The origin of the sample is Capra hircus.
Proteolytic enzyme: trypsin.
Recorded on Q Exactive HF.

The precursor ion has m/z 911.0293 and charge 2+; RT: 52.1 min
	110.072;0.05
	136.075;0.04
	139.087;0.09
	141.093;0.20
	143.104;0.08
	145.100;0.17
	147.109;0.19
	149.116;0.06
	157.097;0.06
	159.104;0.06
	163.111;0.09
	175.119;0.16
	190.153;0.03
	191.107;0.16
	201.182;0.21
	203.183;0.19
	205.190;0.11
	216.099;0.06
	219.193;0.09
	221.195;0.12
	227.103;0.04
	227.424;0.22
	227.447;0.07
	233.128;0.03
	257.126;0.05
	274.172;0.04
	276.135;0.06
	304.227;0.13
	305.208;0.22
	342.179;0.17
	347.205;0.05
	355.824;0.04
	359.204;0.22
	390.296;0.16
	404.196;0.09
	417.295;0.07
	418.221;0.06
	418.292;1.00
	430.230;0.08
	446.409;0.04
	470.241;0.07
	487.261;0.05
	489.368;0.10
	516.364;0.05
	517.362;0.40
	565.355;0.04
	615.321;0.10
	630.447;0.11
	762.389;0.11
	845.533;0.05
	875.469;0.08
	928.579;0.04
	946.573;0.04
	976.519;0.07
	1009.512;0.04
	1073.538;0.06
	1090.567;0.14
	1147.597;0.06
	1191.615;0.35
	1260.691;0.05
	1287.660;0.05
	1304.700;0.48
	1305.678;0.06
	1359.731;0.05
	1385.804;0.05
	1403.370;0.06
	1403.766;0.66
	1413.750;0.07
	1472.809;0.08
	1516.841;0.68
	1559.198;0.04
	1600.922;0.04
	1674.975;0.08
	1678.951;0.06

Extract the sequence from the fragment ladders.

The precursor ion (m/z 911.0293, charge 2+) has a neutral mass of 1820.044 Da.

y series, C-terminal end first, starting from the mass of water plus a proton (19.018):
y1 175.119: +156.101 = R
y3 359.204: +184.085 = a gap consistent with P + S
y4 487.261: +128.057 = Q
y5 615.321: +128.060 = Q
y6 762.389: +147.068 = F
y7 875.469: +113.080 = L/I
y8 976.519: +101.050 = T
y9 1090.567: +114.048 = N
y10 1191.615: +101.048 = T
y11 1304.700: +113.085 = L/I
y12 1403.766: +99.066 = V
Remainder from the last y ion to MH+: 417.29 = L/I with the terminal +304.21

With a proton (1.007) as the starting point, the b ladder from the N-terminus reads:
b1 418.292: +417.285 = L/I with the terminal +304.21
b2 517.362: +99.070 = V
b3 630.447: +113.085 = L/I
b5 845.533: +215.086 = a gap consistent with N + T, or Q + S
b6 946.573: +101.040 = T

Partial sequence: (+304.21)-LVLTNTLFQQ<gap 184.085>R. Read L as L or I.

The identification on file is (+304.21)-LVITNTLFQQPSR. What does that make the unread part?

PS weighs 184.085, for the gap of 184.085.
Calculated mass 1820.046 Da; observed 1820.044 Da.

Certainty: 99%
Fragment matches: 175.119 [y1]; 359.204 [y3]; 487.261 [y4]; 615.321 [y5]; 762.389 [y6]; 875.469 [y7]; 976.519 [y8]; 1090.567 [y9]; 1191.615 [y10]; 1304.700 [y11]; 1403.766 [y12]; 418.292 [b1]; 517.362 [b2]; 630.447 [b3]; 845.533 [b5]; 946.573 [b6]; 342.179 [y3-NH3]; 470.241 [y4-NH3]; 1073.538 [y9-NH3]; 1287.660 [y11-NH3]; 928.579 [b6-H2O]; 390.296 [a1]; 489.368 [a2]; 216.099 [internal TN]; 257.126 [internal QQ]; 276.135 [internal FQ]; 404.196 [internal FQQ]; 430.230 [internal ITNT]